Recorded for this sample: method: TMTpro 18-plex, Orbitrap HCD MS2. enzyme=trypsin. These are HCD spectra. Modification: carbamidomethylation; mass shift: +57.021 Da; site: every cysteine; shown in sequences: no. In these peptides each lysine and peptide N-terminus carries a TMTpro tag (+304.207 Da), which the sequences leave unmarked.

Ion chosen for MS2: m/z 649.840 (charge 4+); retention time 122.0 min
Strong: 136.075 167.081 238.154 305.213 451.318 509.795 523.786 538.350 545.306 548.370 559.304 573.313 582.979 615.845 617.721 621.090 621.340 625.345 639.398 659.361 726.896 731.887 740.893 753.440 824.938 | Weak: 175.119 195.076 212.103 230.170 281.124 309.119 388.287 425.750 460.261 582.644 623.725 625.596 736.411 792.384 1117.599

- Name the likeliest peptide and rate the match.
  - RSQANGAGALSYVS[+79.9663]PNTSK	secure

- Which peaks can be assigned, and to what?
  imm(Y) at 136.075, int(PN) at 212.103, cleaved tag at 305.213, y5++ at 425.750, y1 at 451.318, y6-H3PO4++ at 460.261, y7-H3PO4++ at 509.795, b8++ at 523.786, y2 at 538.350, b9++ at 559.304, b10++ at 615.845, precursor-H3PO4++++ at 625.345, precursor-H3PO4++++ iso1 at 625.596, y3 at 639.398, b11++ at 659.361, y11-H3PO4++ at 726.896, b12-H2O++ at 731.887, y4-NH3 at 736.411, b12++ at 740.893, y4 at 753.440, b14-H3PO4++ at 824.938, b9 at 1117.599

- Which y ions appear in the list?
  y1, y2, y3, y4 and y5.

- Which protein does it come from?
  Poly(A)-specific ribonuclease PARN (PARN, O95453), residues 150 to 168.

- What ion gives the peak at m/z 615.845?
  The signal at m/z 615.845 is annotated b10++: the first 10 residues (RSQANGAGAL), charge 2+.

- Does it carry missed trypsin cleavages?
  Uncut after R1; total 1.